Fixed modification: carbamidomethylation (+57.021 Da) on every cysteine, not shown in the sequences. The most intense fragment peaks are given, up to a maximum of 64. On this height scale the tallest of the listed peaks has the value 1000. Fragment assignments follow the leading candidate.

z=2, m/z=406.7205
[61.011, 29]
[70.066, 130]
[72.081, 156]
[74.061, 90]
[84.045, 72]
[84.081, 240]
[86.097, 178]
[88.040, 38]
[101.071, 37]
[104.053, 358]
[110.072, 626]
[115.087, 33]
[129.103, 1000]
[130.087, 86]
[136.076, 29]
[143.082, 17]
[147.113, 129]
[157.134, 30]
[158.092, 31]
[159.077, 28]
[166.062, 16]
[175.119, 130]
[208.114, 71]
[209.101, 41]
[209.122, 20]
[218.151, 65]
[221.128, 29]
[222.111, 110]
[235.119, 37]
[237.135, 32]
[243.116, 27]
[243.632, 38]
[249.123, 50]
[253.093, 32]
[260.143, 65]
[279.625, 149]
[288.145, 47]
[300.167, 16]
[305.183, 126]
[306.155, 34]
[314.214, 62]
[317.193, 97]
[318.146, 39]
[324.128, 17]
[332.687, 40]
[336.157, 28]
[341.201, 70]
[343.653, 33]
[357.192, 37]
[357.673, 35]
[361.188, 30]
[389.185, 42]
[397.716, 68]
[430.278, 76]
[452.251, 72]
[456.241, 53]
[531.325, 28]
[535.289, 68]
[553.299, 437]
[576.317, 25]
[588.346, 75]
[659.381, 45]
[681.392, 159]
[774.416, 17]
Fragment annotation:
147.113: y1
218.151: y2
305.183: y3
452.251: y4
553.299: y5
681.392: y6
341.201: y6²⁺
260.143: b2
361.188: b3
129.103: y1-H2O
130.087: y1-NH3
535.289: y5-H2O
332.687: y6-NH3²⁺
243.116: b2-NH3
397.716: precursor-H2O²⁺
318.146: int TFS-H2O
336.157: int TFS
74.061: immonium T
84.081: immonium K-NH3
104.053: immonium M
Peptide matches:
#1 MKTFSAK (confidence 99%)
Molecular formula: C36H61N9O10S; Theoretical neutral mass: 811.4262 Da; Explained intensity: 52%; Bonds covered: 6 of 6; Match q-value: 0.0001

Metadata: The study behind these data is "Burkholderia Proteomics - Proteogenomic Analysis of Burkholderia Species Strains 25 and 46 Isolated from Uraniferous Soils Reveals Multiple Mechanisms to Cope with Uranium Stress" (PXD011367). organism=Burkholderia sp. H5.7(2011). Recorded for this sample: strain: SRS-46; genome: SAMN08567954; material: cells; treatment: untreated (no uranium); dose: 0 µM uranium; time: 1 day; medium: 4 M medium with 0.04% yeast extract. Proteins were proteolysed with trypsin. Spectrometer: Q Exactive.